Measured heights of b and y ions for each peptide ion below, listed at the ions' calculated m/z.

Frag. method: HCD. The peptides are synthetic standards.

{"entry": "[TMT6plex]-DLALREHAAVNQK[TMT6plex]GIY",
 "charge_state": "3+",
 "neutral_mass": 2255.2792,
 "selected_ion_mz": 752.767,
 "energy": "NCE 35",
 "mzs": [345.197, 603.843, 951.546, 956.552, 568.325, 529.318, 532.806, 710.399, 774.428, 399.755, 653.377, 709.445, 458.281, 1121.652, 642.402, 1192.689, 464.277, 837.503, 182.081, 900.010, 1064.605, 1206.679, 665.377],
 "intensities": [100, 65, 45, 45, 39, 37, 35, 34, 34, 32, 32, 29, 25, 25, 23, 21, 20, 17, 16, 13, 12, 12, 11],
 "ion": ["b1+", "b9++", "y6+", "y15++", "b8++", "b3+", "b7++", "b11++", "b12++", "b5++", "b10++", "y4+", "b2+", "y8+", "b4+", "y9+", "b6++", "y5+", "y1+", "y14++", "b7+", "b9+", "y10++"]}

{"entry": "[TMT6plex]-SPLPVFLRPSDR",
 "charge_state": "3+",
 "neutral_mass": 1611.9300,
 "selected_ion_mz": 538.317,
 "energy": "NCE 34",
 "mzs": [175.119, 719.916, 527.339, 317.202, 474.231, 648.875, 723.460, 570.361, 543.806, 870.529, 372.212, 237.619, 315.670, 414.255, 445.746, 290.146, 662.403, 983.613],
 "intensities": [100, 62, 59, 34, 33, 28, 14, 13, 12, 5, 4, 3, 2, 2, 2, 1, 1, 1],
 "ion": ["y1+", "b11++", "b3+", "b1+", "y4+", "y11++", "b5+", "b8++", "y9++", "b6+", "y6++", "y4++", "y5++", "b2+", "y7++", "y2+", "b10++", "b7+"]}

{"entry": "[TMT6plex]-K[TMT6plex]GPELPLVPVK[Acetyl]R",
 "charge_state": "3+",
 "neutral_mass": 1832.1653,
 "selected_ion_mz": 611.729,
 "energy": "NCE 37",
 "mzs": [435.776, 597.387, 541.346, 492.318, 850.551, 646.921, 540.845, 175.119, 640.414, 753.498, 870.545, 963.635, 983.629, 322.728, 271.176, 1246.752, 294.218, 425.779, 587.428, 371.255, 744.981, 830.034, 345.224, 444.293, 644.450, 1189.730, 1193.766, 1292.834, 1092.678],
 "intensities": [100, 60, 58, 54, 52, 40, 21, 19, 14, 9, 9, 9, 8, 7, 5, 5, 4, 4, 4, 3, 3, 3, 2, 2, 2, 2, 2, 2, 1],
 "ion": ["b4++", "b7++", "y4+", "b5++", "y7+", "b8++", "b6++", "y1+", "y5+", "y6+", "b4+", "y8+", "b5+", "b2++", "y4++", "y11+", "b1++", "y7++", "b1+", "b3++", "b10++", "b11++", "y2+", "y3+", "b2+", "y10+", "b7+", "b8+", "y9+"]}